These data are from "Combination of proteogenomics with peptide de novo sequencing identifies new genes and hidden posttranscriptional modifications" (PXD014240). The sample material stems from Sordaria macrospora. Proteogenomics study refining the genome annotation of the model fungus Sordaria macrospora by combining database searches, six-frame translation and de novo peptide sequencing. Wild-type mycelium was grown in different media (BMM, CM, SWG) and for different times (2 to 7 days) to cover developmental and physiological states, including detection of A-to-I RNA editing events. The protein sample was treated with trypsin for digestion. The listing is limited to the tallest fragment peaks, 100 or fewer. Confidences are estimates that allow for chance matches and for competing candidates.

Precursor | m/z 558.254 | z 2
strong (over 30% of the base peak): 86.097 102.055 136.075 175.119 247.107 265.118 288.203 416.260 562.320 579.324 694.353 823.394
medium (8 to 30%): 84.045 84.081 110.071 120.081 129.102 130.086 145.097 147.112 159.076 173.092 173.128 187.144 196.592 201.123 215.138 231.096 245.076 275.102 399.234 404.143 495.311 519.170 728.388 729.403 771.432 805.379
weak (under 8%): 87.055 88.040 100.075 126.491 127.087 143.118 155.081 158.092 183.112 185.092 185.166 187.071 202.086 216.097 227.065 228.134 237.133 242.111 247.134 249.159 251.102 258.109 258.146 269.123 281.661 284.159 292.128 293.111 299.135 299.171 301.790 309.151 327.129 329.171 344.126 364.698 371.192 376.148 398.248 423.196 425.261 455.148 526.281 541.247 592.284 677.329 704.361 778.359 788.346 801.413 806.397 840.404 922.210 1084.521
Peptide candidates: {"EYEDYQLR": "99%"}
Formula: C49H70N12O18 | Theoretical neutral mass: 1114.4931 Da | Explained intensity: 57% | Cleavages seen: 6 of 7 | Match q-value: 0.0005 | Protein: Glycogen debranching enzyme (SMACR_01428, A0A8S8ZXT7) | Location: 1386-1393 | Species: Sordaria macrospora
Annotation:
imm. E-H2O	84.045
imm. L/I	86.097
imm. D	88.040
a(1)	102.055
imm. Y	136.075
y(1)-NH3	158.092
y(1)	175.119
int. ED-H2O	227.065
int. ED	245.076
a(2)	265.118
b(2)-H2O	275.102
y(2)	288.203
int. YQ	292.128
b(2)	293.111
y(3)-H2O	398.248
y(3)-NH3	399.234
b(3)-H2O	404.143
y(3)	416.260
b(4)-H2O	519.170
y(4)	579.324
y(5)-NH3	677.329
y(5)	694.353
y(6)-H2O	805.379
y(6)	823.394